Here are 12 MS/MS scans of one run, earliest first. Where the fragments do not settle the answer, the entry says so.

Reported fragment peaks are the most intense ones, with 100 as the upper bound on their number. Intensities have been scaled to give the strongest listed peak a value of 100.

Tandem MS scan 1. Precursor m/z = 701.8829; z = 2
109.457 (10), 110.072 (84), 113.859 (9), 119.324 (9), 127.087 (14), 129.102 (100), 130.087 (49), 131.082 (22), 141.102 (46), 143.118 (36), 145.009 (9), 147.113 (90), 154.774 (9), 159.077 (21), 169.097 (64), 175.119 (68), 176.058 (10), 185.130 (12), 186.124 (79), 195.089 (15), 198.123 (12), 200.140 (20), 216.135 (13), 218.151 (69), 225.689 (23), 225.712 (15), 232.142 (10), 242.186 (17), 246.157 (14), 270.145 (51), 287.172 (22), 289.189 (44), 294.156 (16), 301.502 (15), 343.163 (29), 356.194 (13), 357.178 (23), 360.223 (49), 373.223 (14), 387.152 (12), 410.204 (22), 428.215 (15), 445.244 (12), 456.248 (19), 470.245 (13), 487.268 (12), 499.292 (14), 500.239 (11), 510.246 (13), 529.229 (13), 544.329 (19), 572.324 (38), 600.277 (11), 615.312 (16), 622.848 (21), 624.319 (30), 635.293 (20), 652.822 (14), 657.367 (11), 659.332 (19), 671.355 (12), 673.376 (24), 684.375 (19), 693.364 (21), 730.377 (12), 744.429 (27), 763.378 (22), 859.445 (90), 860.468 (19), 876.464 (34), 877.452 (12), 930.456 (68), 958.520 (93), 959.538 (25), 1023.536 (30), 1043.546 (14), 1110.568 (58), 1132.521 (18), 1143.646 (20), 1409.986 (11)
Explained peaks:
mz,ion
147.113,y1 +K
218.151,y2 +A
289.189,y3 +A
360.223,y4 +A
673.376,y7 +EAI
744.429,y8 +A
859.445,y9 +D
958.520,y10 +V
1143.646,y11 +K(cam)
572.324,y11++
622.848,y12++ +T
159.077,b2 +SA
445.244,b4 +TK(cam)
659.332,b6 +VD
730.377,b7 +A
930.456,b9 +EA
1043.546,b10 +I
129.102,y1-H2O
130.087,y1-NH3
200.140,y2-H2O
428.215,b4-NH3
357.178,b7-NH3++
131.082,a2
693.364,precursor-NH3++
387.152,internal-DAEA
Interpretation: SATK(cam)VDAEAIAAAK
Match probability: 90%
Molecular formula: C59H103N17O22
Calculated monoisotopic mass: 1401.7464 Da
Protein's organism: Streptomyces peucetius

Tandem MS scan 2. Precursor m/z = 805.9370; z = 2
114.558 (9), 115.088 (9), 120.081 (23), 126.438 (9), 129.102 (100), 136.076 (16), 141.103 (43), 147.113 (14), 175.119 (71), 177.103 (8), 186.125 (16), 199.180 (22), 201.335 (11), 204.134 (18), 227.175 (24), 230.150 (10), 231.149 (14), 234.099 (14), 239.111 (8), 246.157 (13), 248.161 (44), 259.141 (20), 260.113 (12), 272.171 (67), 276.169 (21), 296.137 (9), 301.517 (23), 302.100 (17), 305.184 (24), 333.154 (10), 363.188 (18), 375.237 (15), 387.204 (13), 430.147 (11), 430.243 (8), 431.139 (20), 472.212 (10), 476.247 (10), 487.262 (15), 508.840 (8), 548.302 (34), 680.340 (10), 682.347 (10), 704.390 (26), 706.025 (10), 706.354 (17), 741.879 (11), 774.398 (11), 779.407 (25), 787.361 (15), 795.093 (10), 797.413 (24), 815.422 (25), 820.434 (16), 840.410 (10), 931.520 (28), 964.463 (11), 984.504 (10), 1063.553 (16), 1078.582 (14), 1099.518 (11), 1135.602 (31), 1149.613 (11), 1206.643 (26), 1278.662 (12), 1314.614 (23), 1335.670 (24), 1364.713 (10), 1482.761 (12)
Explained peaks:
mz,ion
147.113,y1 +K
248.161,y2 +T
363.188,y3 +D
548.302,y4 +K(cam)
704.390,y6 +GV
931.520,y8 +VQ
1078.582,y9 +F
1135.602,y10 +G
1206.643,y11 +A
1335.670,y12 +E
1482.761,y13 +F
741.879,y13++
276.169,b2 +KF
476.247,b4 +EA
680.340,b6 +GF
779.407,b7 +V
1063.553,b10 +QGV
682.347,b12++ +K(cam)D
129.102,y1-H2O
230.150,y2-H2O
815.422,y7-NH3
259.141,b2-NH3
387.204,b3-H2O
797.413,precursor-NH3++
120.081,imm(F)
Interpretation: KFEAGFVQGVK(cam)DTK
Match probability: 40%

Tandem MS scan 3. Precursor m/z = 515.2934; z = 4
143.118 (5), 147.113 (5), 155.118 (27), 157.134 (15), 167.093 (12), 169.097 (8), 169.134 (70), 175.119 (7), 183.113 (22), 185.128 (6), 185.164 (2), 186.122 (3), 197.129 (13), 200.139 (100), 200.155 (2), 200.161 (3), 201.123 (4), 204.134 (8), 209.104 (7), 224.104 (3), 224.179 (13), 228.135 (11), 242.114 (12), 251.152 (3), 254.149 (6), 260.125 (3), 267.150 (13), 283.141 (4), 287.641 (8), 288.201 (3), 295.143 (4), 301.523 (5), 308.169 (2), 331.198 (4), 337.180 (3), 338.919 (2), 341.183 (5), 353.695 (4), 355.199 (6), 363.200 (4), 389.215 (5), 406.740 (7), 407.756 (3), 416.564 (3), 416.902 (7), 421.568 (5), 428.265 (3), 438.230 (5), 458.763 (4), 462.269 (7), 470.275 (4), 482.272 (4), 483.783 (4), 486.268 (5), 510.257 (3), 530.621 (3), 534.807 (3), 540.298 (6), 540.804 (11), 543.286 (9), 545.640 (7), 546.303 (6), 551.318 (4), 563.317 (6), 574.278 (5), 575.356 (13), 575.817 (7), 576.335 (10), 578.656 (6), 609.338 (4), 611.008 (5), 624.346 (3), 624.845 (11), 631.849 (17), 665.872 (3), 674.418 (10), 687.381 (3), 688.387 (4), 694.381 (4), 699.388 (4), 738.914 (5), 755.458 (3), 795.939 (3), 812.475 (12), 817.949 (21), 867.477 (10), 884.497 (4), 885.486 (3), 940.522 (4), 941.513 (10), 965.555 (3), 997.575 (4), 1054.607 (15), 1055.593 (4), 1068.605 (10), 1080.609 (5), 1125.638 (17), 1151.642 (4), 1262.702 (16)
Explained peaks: -
Interpretation: not identified

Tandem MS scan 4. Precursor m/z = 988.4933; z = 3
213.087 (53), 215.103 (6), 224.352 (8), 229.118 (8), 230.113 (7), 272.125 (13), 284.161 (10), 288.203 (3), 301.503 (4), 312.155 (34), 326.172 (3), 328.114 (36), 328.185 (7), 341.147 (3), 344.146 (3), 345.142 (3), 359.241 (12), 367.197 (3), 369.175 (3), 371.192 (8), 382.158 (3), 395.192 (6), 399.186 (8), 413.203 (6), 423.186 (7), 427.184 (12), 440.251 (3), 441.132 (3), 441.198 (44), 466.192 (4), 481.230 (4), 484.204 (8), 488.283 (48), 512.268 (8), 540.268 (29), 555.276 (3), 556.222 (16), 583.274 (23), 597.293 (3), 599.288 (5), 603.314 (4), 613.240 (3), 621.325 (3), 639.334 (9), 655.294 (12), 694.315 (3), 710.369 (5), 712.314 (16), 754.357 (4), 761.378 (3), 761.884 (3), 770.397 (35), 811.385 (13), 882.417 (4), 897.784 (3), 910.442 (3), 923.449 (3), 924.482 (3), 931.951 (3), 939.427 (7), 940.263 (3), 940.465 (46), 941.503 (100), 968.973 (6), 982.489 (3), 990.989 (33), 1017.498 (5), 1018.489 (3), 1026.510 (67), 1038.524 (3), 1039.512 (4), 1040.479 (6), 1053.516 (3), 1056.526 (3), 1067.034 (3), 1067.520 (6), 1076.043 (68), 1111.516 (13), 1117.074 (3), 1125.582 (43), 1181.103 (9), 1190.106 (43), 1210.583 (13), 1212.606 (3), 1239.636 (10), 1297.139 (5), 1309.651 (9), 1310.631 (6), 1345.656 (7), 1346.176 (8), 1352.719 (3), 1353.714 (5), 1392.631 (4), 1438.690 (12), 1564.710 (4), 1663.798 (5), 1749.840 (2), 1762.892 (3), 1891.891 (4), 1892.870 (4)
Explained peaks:
mz,ion
288.203,y2 +IR
359.241,y3 +A
488.283,y4 +E
603.314,y5 +D
941.503,y8 +PQL
1056.526,y9 +D
770.397,y14++
940.465,y17++ +PQD
990.989,y18++ +T
1026.510,y19++ +A
1076.043,y20++ +V
1125.582,y21++ +V
1190.106,y22++ +E
1239.636,y23++ +V
1297.139,y24++ +D
1345.656,y25++ +P
272.125,b3 +GVD
369.175,b4 +P
484.204,b5 +D
583.274,b6 +V
712.314,b7 +E
811.385,b8 +V
910.442,b9 +V
1749.840,b18
924.482,y8-NH3
1038.524,y9-H2O
1039.512,y9-NH3
761.378,y14-H2O++
761.884,y14-NH3++
931.951,y17-NH3++
982.489,y18-NH3++
1017.498,y19-H2O++
1067.034,y20-H2O++
1067.520,y20-NH3++
1117.074,y21-NH3++
1181.103,y22-H2O++
466.192,b5-H2O
694.315,b7-H2O
555.276,a6
213.087,internal-DP
215.103,internal-VD
229.118,internal-VE
312.155,internal-VDP
328.114,internal-DPD
328.185,internal-VEV
341.147,internal-PQD
344.146,internal-DVE
427.184,internal-VDPD
441.198,internal-PDVE
540.268,internal-PDVEV
639.334,internal-PDVEVV
Interpretation: GVDPDVEVVATPQDQAAGRDPQLDEAIR as its M+2 isotope
Match probability: 99%
Molecular formula: C124H201N37O47
Calculated monoisotopic mass: 2960.4476 Da
Protein's organism: Streptomyces peucetius

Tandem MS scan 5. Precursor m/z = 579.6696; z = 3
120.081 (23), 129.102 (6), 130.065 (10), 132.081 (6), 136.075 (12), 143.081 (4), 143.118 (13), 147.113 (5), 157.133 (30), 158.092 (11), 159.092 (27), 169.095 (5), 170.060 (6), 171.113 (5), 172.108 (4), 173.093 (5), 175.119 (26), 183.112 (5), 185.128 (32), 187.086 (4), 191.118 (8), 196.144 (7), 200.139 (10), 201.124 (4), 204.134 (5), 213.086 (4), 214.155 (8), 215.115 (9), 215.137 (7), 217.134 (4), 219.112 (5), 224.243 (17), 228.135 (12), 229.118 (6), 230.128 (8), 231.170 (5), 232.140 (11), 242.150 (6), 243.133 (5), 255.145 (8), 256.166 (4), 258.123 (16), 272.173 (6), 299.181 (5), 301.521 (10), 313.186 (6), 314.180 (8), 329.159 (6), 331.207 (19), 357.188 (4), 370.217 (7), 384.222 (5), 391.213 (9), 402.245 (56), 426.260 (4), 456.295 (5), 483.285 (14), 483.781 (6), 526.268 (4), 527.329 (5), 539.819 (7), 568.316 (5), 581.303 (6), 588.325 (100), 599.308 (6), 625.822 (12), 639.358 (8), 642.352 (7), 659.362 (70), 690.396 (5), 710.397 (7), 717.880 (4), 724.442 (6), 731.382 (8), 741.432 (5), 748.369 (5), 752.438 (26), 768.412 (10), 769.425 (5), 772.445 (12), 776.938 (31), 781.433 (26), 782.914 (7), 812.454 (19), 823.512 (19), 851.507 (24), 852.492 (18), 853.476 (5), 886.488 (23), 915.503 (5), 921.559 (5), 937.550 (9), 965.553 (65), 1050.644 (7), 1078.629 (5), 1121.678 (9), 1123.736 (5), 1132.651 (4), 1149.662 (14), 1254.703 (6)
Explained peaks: -
Interpretation: unassigned

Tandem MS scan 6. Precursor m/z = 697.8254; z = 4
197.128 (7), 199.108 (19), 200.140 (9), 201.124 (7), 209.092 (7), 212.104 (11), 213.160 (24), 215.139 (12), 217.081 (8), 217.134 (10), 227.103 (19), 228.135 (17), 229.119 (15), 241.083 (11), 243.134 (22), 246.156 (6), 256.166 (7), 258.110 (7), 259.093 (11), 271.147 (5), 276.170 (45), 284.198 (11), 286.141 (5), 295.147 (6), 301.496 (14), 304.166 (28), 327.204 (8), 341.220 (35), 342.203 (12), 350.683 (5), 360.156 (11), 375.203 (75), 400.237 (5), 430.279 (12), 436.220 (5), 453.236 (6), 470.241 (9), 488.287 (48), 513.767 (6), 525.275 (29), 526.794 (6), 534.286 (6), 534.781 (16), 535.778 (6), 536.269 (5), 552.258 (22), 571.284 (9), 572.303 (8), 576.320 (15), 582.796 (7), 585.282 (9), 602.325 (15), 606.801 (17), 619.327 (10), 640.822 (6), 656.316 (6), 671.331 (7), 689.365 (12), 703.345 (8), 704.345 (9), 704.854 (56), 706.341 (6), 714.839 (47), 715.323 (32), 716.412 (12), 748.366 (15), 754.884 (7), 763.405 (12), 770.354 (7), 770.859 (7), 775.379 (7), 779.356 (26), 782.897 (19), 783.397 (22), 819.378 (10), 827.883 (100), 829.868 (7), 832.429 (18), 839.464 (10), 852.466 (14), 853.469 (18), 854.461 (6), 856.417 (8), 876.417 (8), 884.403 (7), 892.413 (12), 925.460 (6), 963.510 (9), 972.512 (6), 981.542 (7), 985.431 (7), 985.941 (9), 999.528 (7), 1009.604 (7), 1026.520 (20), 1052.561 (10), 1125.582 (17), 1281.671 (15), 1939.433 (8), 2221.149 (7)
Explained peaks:
mz,ion
470.241,y8++
571.284,y10++ +AM
606.801,y11++ +A
671.331,y12++ +E
714.839,y13++ +S
779.356,y14++ +E
827.883,y15++ +P
552.258,y15+++
892.413,y16++ +E
985.431,y18++ +GE
304.166,b2 +(cam)-FV
375.203,b3 +A
488.287,b4 +L
619.327,b5 +M
748.366,b6 +E
876.417,b8 +AG
770.354,y14-H2O++
819.378,y15-NH3++
276.170,a2
258.110,internal-EAG
284.198,internal-VAL
770.859,y14-H2O++ iso1
985.941,y18++ iso1
Interpretation: (cam)-FVALMEAGEEPESEAAMAAAEEHRR
Match probability: 75%

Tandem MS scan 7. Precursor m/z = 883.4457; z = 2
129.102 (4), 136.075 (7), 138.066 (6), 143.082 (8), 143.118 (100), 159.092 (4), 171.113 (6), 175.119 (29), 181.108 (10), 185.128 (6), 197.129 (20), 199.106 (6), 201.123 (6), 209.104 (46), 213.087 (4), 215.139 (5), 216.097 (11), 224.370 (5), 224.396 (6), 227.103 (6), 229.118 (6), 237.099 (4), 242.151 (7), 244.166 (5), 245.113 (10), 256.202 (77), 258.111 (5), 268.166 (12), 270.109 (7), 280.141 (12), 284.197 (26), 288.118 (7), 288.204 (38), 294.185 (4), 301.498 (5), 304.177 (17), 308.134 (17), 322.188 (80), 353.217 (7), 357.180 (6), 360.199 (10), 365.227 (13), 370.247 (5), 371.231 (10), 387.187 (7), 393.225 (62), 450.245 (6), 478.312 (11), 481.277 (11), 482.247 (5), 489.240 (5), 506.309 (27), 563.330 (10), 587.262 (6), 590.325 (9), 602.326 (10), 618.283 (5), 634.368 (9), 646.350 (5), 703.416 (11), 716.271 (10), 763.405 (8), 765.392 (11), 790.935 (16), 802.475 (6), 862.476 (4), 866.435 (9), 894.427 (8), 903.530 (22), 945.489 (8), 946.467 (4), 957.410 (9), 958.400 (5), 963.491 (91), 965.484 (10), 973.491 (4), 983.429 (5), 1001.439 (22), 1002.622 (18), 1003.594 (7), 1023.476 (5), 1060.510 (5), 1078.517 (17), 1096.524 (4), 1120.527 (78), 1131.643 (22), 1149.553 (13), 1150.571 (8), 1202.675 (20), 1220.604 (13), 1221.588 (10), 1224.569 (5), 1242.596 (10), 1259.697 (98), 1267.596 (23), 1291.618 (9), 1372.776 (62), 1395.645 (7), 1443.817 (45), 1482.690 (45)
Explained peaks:
mz,ion
175.119,y1 +R
360.199,y3 +GQ
489.240,y4 +E
618.283,y5 +E
894.427,y7 +YL
1023.476,y8 +E
1120.527,y9 +P
1267.596,y10 +F
1395.645,y11 +Q
1482.690,y12 +S
171.113,b1 +(cam)-I
284.197,b2 +I
371.231,b3 +S
646.350,b5 +QF
353.217,b3-H2O
481.277,b4-H2O
143.118,a1
256.202,a2
136.075,imm(Y)
Interpretation: (cam)-IISQFPEYLEEGQR
Match probability: 80%

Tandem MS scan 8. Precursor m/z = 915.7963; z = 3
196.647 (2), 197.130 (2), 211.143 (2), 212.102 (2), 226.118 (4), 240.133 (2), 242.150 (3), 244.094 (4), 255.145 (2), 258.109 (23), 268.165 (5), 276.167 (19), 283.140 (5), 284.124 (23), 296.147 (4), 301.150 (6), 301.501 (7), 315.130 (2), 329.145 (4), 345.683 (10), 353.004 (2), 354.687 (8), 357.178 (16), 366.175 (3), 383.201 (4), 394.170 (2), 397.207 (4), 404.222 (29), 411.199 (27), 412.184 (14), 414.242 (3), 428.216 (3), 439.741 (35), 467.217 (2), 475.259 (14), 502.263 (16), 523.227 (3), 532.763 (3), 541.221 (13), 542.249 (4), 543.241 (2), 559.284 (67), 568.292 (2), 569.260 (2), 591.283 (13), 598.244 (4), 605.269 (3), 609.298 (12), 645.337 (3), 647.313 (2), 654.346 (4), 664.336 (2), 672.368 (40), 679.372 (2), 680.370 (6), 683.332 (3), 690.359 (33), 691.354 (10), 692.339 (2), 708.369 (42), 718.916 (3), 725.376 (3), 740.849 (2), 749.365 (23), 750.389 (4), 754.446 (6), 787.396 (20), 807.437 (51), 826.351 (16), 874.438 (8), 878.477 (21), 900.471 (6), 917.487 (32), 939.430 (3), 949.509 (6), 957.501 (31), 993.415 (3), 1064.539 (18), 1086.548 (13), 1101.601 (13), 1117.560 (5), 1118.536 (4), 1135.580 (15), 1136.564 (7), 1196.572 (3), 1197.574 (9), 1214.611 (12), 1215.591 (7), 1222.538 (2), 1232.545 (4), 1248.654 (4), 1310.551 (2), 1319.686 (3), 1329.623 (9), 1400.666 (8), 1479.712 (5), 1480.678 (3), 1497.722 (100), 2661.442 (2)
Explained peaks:
mz,ion
276.167,y2 +TR
502.263,y4 +PE
559.284,y5 +G
672.368,y6 +I
787.396,y7 +D
900.471,y8 +L
957.501,y9 +G
1086.548,y10 +E
1214.611,y11 +Q
1329.623,y12 +D
1400.666,y13 +A
1497.722,y14 +P
749.365,y14++
226.118,b2 +(cam)-AP
411.199,b4 +AN
609.298,b6 +PT
708.369,b7 +V
807.437,b8 +V
878.477,b9 +A
949.509,b10 +A
1064.539,b11 +D
1135.580,b12 +A
1248.654,b13 +I
1197.574,y11-NH3
1479.712,y14-H2O
740.849,y14-NH3++
394.170,b4-NH3
591.283,b6-H2O
690.359,b7-H2O
1117.560,b12-H2O
680.370,a7
211.143,internal-IP
212.102,internal-NP
242.150,internal-VAA
244.094,internal-DQ
258.109,internal-QE
268.165,internal-IGP
283.140,internal-PAN
284.124,internal-PAD
315.130,internal-ADQ
329.145,internal-AADA
357.178,internal-VAAD
397.207,internal-DAIP
412.184,internal-PADQ
428.216,internal-QEGL
598.244,internal-PADQEG
Interpretation: (cam)-APANPTVVAADAIPADQEGLDIGPETR
Match probability: 70%

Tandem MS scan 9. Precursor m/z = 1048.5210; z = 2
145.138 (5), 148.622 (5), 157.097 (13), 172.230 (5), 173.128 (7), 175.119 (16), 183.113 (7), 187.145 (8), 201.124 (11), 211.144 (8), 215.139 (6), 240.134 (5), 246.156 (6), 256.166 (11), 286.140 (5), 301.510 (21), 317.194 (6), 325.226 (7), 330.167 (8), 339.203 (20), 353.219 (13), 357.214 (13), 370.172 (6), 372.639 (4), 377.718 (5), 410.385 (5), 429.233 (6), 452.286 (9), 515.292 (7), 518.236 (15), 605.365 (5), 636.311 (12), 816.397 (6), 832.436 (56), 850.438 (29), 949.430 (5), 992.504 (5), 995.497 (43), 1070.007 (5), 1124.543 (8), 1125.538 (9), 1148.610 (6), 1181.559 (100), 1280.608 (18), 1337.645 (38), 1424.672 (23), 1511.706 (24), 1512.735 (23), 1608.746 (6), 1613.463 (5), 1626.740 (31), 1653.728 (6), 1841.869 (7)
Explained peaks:
mz,ion
175.119,y1 +R
246.156,y2 +A
317.194,y3 +A
636.311,y5 +TW(diox)
832.436,y7 +PV
995.497,y8 +Y
1124.543,y9 +E
1181.559,y10 +G
1337.645,y12 +GV
1424.672,y13 +S
1511.706,y14 +S
1626.740,y15 +D
157.097,b2 +GV
256.166,b3 +V
357.214,b4 +T
518.236,y4-NH3
1608.746,y15-H2O
339.203,b4-H2O
452.286,b5-H2O
173.128,internal-VT-CO
183.113,internal-VT-H2O
187.145,internal-TL-CO
201.124,internal-VT
215.139,internal-TL
286.140,internal-VGE
330.167,internal-TLD
429.233,internal-VTLD
1125.538,y9 iso1
Interpretation: GVVTLDSSGVGEYPVTW(diox)AAR
Match probability: 90%
Molecular formula: C92H142N24O32
Calculated monoisotopic mass: 2095.0222 Da

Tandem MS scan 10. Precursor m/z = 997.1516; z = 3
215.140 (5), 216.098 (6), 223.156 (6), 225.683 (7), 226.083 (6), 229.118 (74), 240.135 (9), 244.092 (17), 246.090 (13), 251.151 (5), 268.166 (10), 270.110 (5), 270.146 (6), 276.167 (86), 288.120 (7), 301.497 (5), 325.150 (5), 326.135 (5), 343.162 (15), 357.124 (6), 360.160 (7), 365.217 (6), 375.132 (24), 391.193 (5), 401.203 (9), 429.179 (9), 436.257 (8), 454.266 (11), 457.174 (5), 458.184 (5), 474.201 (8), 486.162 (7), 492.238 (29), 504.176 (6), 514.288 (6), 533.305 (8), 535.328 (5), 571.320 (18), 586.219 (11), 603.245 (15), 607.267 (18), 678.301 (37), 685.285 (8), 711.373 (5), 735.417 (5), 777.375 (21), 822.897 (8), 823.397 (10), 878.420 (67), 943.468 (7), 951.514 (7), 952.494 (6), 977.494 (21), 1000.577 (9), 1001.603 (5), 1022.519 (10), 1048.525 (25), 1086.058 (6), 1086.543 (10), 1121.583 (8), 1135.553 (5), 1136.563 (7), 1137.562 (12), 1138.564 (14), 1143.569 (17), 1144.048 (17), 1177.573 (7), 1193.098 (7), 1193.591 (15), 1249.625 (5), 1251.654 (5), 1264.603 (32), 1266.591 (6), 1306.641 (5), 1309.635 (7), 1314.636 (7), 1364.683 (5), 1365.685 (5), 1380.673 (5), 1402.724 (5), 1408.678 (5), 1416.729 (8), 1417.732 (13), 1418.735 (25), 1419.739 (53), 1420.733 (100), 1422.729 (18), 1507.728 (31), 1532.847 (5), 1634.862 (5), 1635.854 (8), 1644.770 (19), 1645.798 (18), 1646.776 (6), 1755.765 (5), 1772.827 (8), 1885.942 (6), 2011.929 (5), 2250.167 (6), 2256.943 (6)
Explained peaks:
mz,ion
276.167,y2 +TR
391.193,y3 +D
492.238,y4 +T
607.267,y5 +D
678.301,y6 +A
777.375,y7 +V
878.420,y8 +T
977.494,y9 +V
1048.525,y10 +A
1177.573,y11 +E
1264.603,y12 +S
1507.728,y15 +SGV
1644.770,y16 +H
822.897,y16++
1772.827,y17 +Q
1885.942,y18 +L
943.468,y18++
1086.058,y21++ +ATL
1143.569,y22++ +D
1193.098,y23++ +V
1314.636,y25++ +NE
229.118,b2 +VE
360.160,b3 +M
474.201,b4 +N
603.245,b5 +E
457.174,b4-NH3
586.219,b5-NH3
685.285,b6-NH3
215.140,internal-TL
216.098,internal-NE-CO
226.083,internal-NE-H2O
244.092,internal-NE
246.090,internal-MN
270.110,internal-DAT-H2O
288.120,internal-DAT
325.150,internal-NEV-H2O
343.162,internal-NEV
357.124,internal-EMN-H2O
375.132,internal-EMN
401.203,internal-DATL
504.176,internal-EMNE
823.397,y16++ iso1
1193.591,y23++ iso1
Interpretation: VEMNEVDATLLQHSGVSEAVTVADTDTR as its M+2 isotope
Match probability: 99%
Molecular formula: C123H203N35O49S
Calculated monoisotopic mass: 2986.4190 Da

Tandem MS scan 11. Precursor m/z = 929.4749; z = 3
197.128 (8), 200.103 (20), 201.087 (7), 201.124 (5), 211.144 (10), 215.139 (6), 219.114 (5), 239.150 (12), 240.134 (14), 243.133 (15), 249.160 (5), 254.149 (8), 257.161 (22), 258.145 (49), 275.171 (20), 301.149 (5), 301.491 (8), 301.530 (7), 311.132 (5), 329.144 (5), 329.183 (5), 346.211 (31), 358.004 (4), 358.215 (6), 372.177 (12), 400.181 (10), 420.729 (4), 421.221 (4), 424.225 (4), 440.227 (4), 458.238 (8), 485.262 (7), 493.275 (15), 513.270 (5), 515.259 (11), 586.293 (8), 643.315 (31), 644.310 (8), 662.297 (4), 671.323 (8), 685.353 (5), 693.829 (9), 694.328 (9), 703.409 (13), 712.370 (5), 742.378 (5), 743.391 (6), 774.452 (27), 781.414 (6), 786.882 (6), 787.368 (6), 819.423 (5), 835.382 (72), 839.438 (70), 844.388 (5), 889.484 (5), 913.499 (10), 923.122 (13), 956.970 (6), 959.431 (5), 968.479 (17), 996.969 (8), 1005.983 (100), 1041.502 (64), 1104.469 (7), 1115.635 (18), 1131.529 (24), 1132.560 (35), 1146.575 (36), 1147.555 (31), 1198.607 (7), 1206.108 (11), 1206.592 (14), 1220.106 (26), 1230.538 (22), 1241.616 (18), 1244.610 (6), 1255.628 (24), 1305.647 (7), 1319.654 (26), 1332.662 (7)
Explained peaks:
mz,ion
275.171,y2 +QK
346.211,y3 +A
493.275,y4 +F
703.409,y6 +PL
774.452,y7 +A
889.484,y8 +D
1115.635,y10 +LL
913.499,y16++
200.103,b3 +GAA
329.144,b4 +E
400.181,b5 +A
513.270,b6 +L
644.310,b7 +M
844.388,b9 +EA
959.431,b10 +D
1230.538,b12 +RD
693.829,b13++ +R
835.382,b16++ +PAD
1005.983,b19++ +LLD
1041.502,b20++ +A
1146.575,b22++ +PL
1220.106,b23++ +F
1255.628,b24++ +A
1319.654,b25++ +Q
257.161,y2-H2O
258.145,y2-NH3
329.183,y3-NH3
311.132,b4-H2O
996.969,b19-H2O++
301.149,a4
923.122,precursor-NH3+++
201.087,internal-AE
211.144,internal-PL
219.114,internal-FA
358.215,internal-PLF
440.227,internal-DRPA
694.328,b13++ iso1
Interpretation: GAAEALMEADRDRPADLLDAPLFAQK as its M+2 isotope
Match probability: 99%
Molecular formula: C120H194N34O40S
Calculated monoisotopic mass: 2783.3912 Da

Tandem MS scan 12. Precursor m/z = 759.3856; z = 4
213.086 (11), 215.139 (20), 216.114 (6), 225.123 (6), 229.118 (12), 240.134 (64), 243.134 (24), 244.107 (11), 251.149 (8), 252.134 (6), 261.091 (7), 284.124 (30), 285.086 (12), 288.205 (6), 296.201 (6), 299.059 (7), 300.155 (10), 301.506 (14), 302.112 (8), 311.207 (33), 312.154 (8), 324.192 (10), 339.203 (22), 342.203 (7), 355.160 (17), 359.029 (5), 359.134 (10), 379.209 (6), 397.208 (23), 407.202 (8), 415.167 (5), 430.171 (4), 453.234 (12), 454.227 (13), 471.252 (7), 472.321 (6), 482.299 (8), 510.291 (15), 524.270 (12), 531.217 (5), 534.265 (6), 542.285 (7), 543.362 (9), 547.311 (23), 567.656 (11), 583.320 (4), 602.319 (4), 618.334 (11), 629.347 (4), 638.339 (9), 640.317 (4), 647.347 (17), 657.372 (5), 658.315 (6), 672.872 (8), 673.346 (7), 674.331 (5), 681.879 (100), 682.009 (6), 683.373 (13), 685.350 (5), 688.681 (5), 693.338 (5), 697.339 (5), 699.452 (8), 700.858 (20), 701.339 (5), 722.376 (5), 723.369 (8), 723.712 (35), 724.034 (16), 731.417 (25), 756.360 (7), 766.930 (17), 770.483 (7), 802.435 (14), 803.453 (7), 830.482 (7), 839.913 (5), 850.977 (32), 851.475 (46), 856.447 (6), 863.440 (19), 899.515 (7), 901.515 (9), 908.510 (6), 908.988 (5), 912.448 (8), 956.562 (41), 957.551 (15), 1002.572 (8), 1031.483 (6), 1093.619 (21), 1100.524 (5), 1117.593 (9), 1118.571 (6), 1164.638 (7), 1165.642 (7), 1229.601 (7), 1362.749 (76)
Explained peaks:
mz,ion
288.205,y2 +LR
472.321,y4 +AI
543.362,y5 +A
770.483,y7 +QV
899.515,y8 +E
956.562,y9 +G
1093.619,y10 +H
547.311,y10++
1164.638,y11 +A
1362.749,y13 +PT
681.879,y13++
731.417,y14++ +V
766.930,y15++ +A
802.435,y16++ +A
850.977,y17++ +P
567.656,y17+++
243.134,b2 +EL
342.203,b3 +V
471.252,b4 +E
542.285,b5 +A
1031.483,b10
672.872,y13-H2O++
225.123,b2-H2O
324.192,b3-H2O
453.234,b4-H2O
524.270,b5-H2O
215.139,a2
240.134,internal-PAA
284.124,internal-DPA
300.155,internal-VEA
339.203,internal-PAAV
355.160,internal-DPAA
359.134,internal-GWD
407.202,internal-PTAH
430.171,internal-AGWD
851.475,y17++ iso1
1165.642,y11 iso1
Interpretation: ELVEAMETAGWDPAAVPTAHGEQVAAILR as its M+2 isotope
Match probability: 99%
Molecular formula: C133H210N36O43S
Calculated monoisotopic mass: 3031.5073 Da

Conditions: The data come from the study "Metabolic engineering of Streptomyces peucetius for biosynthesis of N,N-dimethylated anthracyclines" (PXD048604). organism=Streptomyces peucetius subsp. caesius. enzyme=trypsin. Instrument and fragmentation method: Q Exactive HF, HCD.